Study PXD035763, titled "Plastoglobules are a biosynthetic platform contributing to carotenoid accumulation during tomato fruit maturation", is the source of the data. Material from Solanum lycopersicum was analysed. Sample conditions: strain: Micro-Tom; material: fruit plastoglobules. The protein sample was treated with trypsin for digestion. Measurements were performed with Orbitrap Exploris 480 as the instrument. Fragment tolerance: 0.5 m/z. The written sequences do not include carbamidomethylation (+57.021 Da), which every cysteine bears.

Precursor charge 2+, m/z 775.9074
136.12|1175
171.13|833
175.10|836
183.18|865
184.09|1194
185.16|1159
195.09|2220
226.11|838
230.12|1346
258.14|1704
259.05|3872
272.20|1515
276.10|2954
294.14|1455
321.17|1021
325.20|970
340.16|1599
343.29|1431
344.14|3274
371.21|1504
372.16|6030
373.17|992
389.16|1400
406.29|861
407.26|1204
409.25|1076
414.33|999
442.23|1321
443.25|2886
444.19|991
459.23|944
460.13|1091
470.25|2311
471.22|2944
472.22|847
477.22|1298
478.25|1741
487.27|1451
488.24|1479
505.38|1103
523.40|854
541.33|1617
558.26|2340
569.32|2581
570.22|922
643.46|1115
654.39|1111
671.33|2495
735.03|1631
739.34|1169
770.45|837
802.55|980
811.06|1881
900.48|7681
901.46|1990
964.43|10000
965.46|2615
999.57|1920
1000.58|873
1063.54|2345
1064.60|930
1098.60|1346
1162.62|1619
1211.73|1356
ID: QM(ox)IVVPQNFAIM(ox)K - near certain, 99%
Calculated mass: 1549.7997 Da
Precursor mass error: +0.4 ppm
Backbone bonds with an ion: 8 of 12
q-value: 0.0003
Stretches of unproven order: Q1-M2, P6-Q7, N8-F9, M12-K13
Annotation:
ion	m/z
b2-H2O	258.14
b2-NH3	259.05
b2	276.10
y2	294.14
b3-H2O	371.21
b3-NH3	372.16
b3-NH3 isotope	373.17
b3	389.16
y3	407.26
b4-H2O	470.25
b4-NH3	471.22
b4-NH3 isotope	472.22
y4	478.25
b4	488.24
b5-H2O	569.32
y6	739.34
y8	964.43
y8 isotope	965.46
y9	1063.54
y9 isotope	1064.60
y10	1162.62